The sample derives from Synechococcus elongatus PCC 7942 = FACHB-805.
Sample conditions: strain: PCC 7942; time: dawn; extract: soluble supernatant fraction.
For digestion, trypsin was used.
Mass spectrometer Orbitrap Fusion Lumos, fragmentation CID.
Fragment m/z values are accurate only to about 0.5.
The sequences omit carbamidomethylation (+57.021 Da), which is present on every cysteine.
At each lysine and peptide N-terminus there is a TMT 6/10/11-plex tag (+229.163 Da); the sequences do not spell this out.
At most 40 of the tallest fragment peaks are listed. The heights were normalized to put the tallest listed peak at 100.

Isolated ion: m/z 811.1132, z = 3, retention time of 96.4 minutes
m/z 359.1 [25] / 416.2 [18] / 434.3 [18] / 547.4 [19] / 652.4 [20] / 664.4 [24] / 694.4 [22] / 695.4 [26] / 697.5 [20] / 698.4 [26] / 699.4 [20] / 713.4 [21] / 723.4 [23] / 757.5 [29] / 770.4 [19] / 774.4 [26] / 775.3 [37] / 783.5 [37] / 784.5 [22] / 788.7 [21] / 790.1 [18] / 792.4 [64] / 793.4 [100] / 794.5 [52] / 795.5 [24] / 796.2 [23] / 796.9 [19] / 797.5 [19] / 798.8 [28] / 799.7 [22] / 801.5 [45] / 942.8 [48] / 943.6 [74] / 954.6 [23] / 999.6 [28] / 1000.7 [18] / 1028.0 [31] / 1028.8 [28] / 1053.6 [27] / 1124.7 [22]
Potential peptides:
- QLIEQIVAEENLQFLGW[Oxidation]R (prob. 40%)
What each peak is: 942.8 -> b14²⁺, 1028.0 -> b16²⁺, 999.6 -> b15²⁺, 1053.6 -> b7, 695.4 -> b4-H2O, 359.1 -> y2-H2O, 954.6 -> b6, 1124.7 -> b8, 694.4 -> y5, 713.4 -> b4, 547.4 -> y4, 434.3 -> y3, 416.2 -> y3-H2O